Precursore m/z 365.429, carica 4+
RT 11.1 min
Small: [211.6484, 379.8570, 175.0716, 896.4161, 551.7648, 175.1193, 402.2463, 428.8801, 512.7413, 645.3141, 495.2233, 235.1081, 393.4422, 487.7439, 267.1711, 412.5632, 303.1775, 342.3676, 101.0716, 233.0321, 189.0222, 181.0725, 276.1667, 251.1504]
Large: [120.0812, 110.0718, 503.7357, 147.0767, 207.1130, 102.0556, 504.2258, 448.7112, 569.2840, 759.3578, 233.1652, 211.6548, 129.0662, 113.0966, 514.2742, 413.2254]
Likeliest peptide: SSFIQHNMTHTR (prob. 99%)
Chemical formula: C61H95N21O19S
Matched intensity: 67%
Backbone bonds with an ion: 10 of 11
From protein: Zinc finger protein 599 (ZNF599, Q96NL3)
Protein's organism: Homo sapiens
Precursor neutral mass: 1457.687 Da
Peak annotations: 101.0716 Q immonium, 110.0718 H immonium, 120.0812 F immonium, 147.0767 a2+, 175.0716 b2+, 175.1193 y1+, 207.1130 internal-SF-CO, 235.1081 internal-SF, 276.1667 y2+, 379.8570 y9+++, 413.2254 y3+, 428.8801 y10+++, 448.7112 y7++, 503.7357 y8-H2O++, 504.2258 y8-NH3++, 512.7413 y8++, 514.2742 y4+, 569.2840 y9++, 645.3141 y5+, 759.3578 y6+, 896.4161 y7+

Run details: Taxon: Homo sapiens. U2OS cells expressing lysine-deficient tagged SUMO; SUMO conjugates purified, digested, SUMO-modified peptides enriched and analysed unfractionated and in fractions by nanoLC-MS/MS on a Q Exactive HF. Recorded for this sample: strain: U2OS; material: cells; method: Q Exactive HF; fraction: F5. Cleavage enzyme: trypsin. Fragmentation type: HCD.